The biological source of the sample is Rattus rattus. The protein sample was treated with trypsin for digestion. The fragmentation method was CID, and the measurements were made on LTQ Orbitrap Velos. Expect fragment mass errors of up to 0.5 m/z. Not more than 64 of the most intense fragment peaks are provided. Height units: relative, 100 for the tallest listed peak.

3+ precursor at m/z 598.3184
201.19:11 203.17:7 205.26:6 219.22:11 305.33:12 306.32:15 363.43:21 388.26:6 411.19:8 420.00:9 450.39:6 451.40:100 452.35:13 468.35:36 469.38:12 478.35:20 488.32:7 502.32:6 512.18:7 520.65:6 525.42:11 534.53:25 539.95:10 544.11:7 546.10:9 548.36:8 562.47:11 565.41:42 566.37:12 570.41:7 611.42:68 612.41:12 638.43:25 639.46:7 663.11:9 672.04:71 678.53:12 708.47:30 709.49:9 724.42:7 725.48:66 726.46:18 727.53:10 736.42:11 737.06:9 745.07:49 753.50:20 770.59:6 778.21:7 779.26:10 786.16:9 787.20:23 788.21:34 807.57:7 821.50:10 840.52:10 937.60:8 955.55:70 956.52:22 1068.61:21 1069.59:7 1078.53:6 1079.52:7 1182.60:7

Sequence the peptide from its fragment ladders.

The precursor, m/z 598.3184 with charge state 3+, has neutral mass 1791.933 Da.

For the y series, read from the C-terminus and start from water plus a proton (19.018):
y1 451.40: +432.38 = K(+304.21)
y2 611.42: +160.02 = C(+57.02)
y3 725.48: +114.06 = N
Going from the last y ion to the whole peptide (MH+): 1067.46 = a stretch of undetermined residues

b ladder, read from the N-terminal end, beginning with a proton (1.007):
b1 468.35: +467.34 = Y with the terminal +304.21
b2 525.42: +57.07 = G
b3 638.43: +113.01 = L/I
b4 753.50: +115.07 = D
b5 840.52: +87.02 = S
b6 955.55: +115.03 = D
b7 1068.61: +113.06 = L/I
b8 1182.60: +113.99 = N
From the last b ion to the whole peptide (MH+ - H2O): 592.33 = possibly C(+57.02) + K(+304.21)

Calculated mass 1791.929 Da; matched peptide [iTRAQ8plex]-YGLDSDLNC[Carbamidomethyl]K[iTRAQ8plex]. The ladders do not distinguish L from I.

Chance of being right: 99%
Interpreted peaks: 451.40 y(1), 672.04 b(9)²⁺, 955.55 b(6), 611.42 y(2), 725.48 y(3), 468.35 b(1), 708.47 y(3)-NH3, 638.43 b(3), 956.52 b(6) 13C, 1068.61 b(7), 363.43 y(3)²⁺, 478.35 b(6)²⁺, 753.50 b(4), 726.46 y(3) 13C, 306.32 y(2)²⁺, 452.35 y(1) 13C, 469.38 b(1) 13C, 612.41 y(2) 13C, 525.42 b(2), 840.52 b(5), 821.50 y(4)-NH3, 420.00 y(4)²⁺, 663.11 b(9)-H2O²⁺ or y(9)²⁺, 709.49 y(3)-NH3 13C, 1069.59 b(7) 13C, 639.46 b(3) 13C, 1182.60 b(8)